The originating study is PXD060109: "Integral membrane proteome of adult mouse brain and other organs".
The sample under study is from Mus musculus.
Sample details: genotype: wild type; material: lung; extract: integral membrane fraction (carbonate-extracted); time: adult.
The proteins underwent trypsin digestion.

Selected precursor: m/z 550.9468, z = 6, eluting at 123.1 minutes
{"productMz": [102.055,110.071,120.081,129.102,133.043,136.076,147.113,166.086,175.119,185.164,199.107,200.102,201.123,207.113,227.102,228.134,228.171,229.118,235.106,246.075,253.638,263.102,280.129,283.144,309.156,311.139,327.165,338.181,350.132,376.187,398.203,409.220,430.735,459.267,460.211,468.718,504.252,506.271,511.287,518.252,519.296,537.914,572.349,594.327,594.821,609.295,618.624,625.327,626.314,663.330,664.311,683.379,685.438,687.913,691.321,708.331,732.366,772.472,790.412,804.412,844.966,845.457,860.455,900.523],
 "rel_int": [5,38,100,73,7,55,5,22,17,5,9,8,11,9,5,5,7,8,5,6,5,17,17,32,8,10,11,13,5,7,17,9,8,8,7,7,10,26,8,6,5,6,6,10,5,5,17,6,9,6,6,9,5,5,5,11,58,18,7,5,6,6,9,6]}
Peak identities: imm(F) at 120.081 | y6 at 732.366 | imm(Y) at 136.076 | imm(H) at 110.071 | y4 at 506.271 | b17³⁺ at 618.624 | y1 at 175.119 | y2 at 338.181 | internal LD-CO at 201.123 | y10²⁺ at 594.327 | internal AY-CO at 207.113 | internal PE-CO at 199.107 | y7 at 860.455 | y3 at 409.220 | y7²⁺ at 430.735 | internal LD at 229.118 | b2 at 200.102 | y5-H2O²⁺ at 309.156 | b10²⁺ at 468.718 | internal VK at 228.171 | internal FLD at 376.187 | b11²⁺ at 518.252 | b15³⁺ at 537.914 | y14²⁺ at 845.457 | b13²⁺ at 664.311 | internal PE at 227.102 | imm(E) at 102.055 | y4²⁺ at 253.638 | internal AY at 235.106
Proposed peptide: AQGHGAKGDNVYEFHLEFLDLVKPEPAYR (90%)
Modified residues: none
Molecular formula: C151H222N40O44
Calculated monoisotopic mass: 3299.6364 Da
Protein match: Very-long-chain (3R)-3-hydroxyacyl-CoA dehydratase 3 (Hacd3, Q8K2C9)
Protein positions: 44-72
Taxon: Mus musculus
Probable co-eluting peptide: ITKFENAFLSHVISQHQSLLGNIR, charge 5, m/z 551.30; its peaks: y4 at 459.267 | y5 at 572.349 | y6 at 685.438 | y7 at 772.472 | y8 at 900.523